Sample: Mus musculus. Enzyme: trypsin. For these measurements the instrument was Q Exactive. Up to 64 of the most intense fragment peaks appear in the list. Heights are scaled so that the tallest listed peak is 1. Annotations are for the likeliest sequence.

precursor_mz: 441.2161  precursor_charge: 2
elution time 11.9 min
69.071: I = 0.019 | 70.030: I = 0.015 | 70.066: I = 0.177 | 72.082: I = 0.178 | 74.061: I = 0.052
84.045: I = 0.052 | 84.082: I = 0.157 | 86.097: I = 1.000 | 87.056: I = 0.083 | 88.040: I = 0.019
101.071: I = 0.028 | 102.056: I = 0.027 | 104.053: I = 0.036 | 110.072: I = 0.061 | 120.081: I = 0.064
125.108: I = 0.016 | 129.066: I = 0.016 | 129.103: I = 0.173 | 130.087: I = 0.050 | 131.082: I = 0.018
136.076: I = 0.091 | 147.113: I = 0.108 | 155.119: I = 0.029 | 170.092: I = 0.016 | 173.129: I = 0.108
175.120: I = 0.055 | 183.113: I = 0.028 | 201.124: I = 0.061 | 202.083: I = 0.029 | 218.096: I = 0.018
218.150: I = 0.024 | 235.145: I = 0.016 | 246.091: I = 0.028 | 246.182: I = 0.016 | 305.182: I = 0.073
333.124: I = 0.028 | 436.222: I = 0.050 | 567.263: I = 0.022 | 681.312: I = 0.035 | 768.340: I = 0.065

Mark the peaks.
| m/z | ion |
|---|---|
| 147.113 | y1 +K |
| 218.150 | y2 +A |
| 305.182 | y3 +S |
| 436.222 | y4 +M |
| 567.263 | y5 +M |
| 681.312 | y6 +N |
| 768.340 | y7 +S |
| 201.124 | b2 +LS |
| 129.103 | y1-H2O |
| 130.087 | y1-NH3 |
| 183.113 | b2-H2O |
| 173.129 | a2 |
| 202.083 | int SN |
| 218.096 | int NM-CO |
| 246.091 | int NM |
| 333.124 | int SNM |
| 84.082 | imm K-NH3 |
| 86.097 | imm L/I |
| 87.056 | imm N |
| 104.053 | imm M |

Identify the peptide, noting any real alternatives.
LSNMMSAK, secure, 99%

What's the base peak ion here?
The annotation at m/z 86.097 is imm L/I, which stands for the immonium ion of leucine or isoleucine.